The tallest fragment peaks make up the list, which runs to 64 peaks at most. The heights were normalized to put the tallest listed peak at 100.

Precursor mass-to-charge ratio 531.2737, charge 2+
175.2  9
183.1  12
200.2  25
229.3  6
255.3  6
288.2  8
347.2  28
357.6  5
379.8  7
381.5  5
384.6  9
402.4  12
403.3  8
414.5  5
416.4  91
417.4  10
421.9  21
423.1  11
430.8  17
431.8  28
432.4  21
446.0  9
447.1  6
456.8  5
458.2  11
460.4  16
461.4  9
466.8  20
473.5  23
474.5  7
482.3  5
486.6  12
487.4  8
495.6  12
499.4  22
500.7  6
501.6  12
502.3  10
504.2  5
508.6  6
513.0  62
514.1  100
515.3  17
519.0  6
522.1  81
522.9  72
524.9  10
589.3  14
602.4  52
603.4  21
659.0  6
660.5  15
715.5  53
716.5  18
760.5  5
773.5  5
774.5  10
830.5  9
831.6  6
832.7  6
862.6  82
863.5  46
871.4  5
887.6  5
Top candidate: AQM(ox)IEANLR
Match confidence: near certain, 99%
Formula: C43H76N14O15S | Monoisotopic mass: 1060.5335 Da | Mass error: -0.6 ppm | Intensity explained: 45% | Measured neutral mass: 1060.533 Da | Residues the ladder does not order: A1-Q2
Assignments: 175.2 (y1), 183.1 (b2-NH3), 200.2 (b2), 288.2 (y2), 347.2 (b3), 402.4 (y3), 431.8 (y7++), 460.4 (b4), 473.5 (y4), 474.5 (y4 13C), 522.1 (p-H2O++), 589.3 (b5), 602.4 (y5), 603.4 (y5 13C), 660.5 (b6), 715.5 (y6), 716.5 (y6 13C), 774.5 (b7), 862.6 (y7), 863.5 (y7 13C), 887.6 (b8)

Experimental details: Species in the dataset: Bathymodiolus thermophilus and Bathymodiolus azoricus. Sample conditions: material: gill tissue. The digest was prepared with trypsin. Fragment m/z values are accurate only to about 0.5.